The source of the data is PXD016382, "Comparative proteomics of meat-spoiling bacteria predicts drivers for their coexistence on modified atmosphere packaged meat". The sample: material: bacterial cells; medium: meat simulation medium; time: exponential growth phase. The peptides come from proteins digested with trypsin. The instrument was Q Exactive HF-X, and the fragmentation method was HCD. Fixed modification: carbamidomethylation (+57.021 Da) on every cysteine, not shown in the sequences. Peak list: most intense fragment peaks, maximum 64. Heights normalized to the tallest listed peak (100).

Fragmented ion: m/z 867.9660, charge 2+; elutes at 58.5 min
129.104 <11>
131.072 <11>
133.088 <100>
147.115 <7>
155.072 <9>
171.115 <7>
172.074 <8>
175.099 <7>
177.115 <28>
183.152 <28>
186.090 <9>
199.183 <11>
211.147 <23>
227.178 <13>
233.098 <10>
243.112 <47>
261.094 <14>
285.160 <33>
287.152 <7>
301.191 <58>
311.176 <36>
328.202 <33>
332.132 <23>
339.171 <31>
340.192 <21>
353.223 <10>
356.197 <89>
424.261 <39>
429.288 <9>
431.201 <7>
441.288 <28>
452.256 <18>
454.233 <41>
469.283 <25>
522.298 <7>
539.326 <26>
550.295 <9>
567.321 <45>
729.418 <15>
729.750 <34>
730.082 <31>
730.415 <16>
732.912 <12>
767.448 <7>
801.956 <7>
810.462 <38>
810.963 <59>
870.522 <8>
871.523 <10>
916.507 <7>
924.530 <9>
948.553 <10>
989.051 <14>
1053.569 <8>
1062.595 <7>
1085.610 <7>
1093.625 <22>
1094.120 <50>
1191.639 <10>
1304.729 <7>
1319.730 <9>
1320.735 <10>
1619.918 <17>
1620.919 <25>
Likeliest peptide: MEAVLENPYVLITDK
Est. probability: 0.90
Modified residues: none | Monoisotopic mass: 1733.8910 Da | Precursor error: +15.3 ppm | Observed mass: 1733.917 Da
Explained peaks: 147.115 = y1, 948.553 = y8, 1062.595 = y9, 1191.639 = y10, 1304.729 = y11, 261.094 = b2, 332.132 = b3, 431.201 = b4, 129.104 = y1-H2O, 233.098 = a2